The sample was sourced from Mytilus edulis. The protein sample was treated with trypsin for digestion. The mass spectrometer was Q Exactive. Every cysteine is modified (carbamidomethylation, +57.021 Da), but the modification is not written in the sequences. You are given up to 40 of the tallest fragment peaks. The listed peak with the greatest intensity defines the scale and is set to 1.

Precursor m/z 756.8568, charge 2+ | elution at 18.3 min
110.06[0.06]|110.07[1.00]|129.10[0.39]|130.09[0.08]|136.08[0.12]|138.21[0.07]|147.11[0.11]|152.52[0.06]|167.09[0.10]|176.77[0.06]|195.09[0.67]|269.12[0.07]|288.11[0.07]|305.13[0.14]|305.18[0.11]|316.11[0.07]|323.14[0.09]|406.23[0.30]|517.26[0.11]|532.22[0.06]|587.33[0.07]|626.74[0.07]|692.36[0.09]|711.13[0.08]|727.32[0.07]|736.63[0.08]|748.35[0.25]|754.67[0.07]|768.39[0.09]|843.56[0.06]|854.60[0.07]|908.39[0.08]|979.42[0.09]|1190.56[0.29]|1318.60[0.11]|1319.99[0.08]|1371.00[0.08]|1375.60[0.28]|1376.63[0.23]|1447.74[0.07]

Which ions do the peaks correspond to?
147.11 -> y1 +K; 305.18 -> y3 +GT; 406.23 -> y4 +T; 768.39 -> y7 +YAQ; 1190.56 -> y11; 195.09 -> b2 +HG; 323.14 -> b3 +Q; 908.39 -> b8; 979.42 -> b9 +A; 129.10 -> y1-H2O; 130.09 -> y1-NH3; 517.26 -> y5-NH3; 305.13 -> b3-H2O; 727.32 -> b7-H2O; 167.09 -> a2; 748.35 -> precursor-NH3 2+; 110.07 -> immonium H; 136.08 -> immonium Y

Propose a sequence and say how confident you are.
HGQGTYTYAQTGTK
Match confidence: very high
Competing matches: none found

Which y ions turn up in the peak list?
y1, y3, y4, y7 and y11.

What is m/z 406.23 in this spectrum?
The signal at m/z 406.23 corresponds to y4, namely the last 4 residues (TGTK), charge 1+.